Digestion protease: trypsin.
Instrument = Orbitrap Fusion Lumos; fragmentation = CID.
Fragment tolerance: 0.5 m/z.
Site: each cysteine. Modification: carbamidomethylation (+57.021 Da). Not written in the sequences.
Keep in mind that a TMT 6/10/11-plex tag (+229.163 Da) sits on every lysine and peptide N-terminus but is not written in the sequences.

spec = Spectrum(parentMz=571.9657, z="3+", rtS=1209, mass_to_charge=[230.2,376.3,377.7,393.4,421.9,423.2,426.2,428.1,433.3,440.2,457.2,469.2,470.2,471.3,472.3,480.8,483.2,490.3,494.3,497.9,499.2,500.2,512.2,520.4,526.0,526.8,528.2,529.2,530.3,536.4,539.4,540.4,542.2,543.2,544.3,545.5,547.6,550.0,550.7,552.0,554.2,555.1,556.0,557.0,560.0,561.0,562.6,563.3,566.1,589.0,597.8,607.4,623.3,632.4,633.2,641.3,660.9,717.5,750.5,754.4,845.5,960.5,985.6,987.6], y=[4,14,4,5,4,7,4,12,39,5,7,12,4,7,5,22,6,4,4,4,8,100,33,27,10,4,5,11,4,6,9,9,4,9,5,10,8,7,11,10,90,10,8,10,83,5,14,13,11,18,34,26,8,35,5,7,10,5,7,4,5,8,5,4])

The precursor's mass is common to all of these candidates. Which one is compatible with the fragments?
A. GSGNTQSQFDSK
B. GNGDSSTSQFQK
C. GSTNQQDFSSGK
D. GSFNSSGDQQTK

Option C, GSTNQQDFSSGK.

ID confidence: 0.99
Peak annotations: 376.3 = y1, 423.2 = b6++, 433.3 = y2, 480.8 = b7++, 499.2 = y7++, 520.4 = y3, 545.5 = b8-H2O++, 554.2 = b8++, 563.3 = y8++, 566.1 = parent-H2O+++, 589.0 = b9-H2O++, 597.8 = b9++, 607.4 = y4, 632.4 = b10-H2O++, 641.3 = b10++, 660.9 = b11-H2O++, 717.5 = b5, 754.4 = y5, 845.5 = b6, 960.5 = b7